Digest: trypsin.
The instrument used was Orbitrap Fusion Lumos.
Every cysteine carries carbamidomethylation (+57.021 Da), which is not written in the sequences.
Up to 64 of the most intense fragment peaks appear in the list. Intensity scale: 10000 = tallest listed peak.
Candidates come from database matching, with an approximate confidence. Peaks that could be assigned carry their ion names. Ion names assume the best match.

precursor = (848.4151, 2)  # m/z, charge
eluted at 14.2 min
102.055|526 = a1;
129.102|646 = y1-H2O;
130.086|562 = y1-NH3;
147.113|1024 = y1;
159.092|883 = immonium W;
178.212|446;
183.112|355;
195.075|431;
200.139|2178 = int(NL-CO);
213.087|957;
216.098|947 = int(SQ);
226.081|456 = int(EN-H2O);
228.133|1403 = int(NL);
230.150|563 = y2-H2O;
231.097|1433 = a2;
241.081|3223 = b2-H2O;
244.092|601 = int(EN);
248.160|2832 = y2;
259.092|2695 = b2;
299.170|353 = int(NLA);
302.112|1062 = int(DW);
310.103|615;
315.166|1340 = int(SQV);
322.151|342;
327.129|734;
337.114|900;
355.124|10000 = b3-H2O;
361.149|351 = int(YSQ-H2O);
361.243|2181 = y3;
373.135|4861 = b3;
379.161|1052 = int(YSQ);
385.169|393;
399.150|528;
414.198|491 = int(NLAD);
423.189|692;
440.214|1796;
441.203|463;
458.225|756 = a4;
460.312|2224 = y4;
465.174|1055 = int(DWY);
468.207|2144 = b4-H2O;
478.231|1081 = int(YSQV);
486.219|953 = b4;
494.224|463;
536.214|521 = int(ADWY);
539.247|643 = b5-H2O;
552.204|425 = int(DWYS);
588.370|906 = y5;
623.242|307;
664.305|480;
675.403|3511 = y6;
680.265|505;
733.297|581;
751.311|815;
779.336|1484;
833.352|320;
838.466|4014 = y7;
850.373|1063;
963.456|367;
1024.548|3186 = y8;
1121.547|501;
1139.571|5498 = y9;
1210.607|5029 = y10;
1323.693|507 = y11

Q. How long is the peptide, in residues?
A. Residue count: 14.

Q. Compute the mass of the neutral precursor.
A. Evaluating 2 × (m/z − 1.00728) gives 1694.816 Da.

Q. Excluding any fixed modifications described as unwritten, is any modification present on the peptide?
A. Modifications to report: none.

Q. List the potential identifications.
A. EENLADWYSQVITK
Estimated probability: 0.99
Close rivals: none close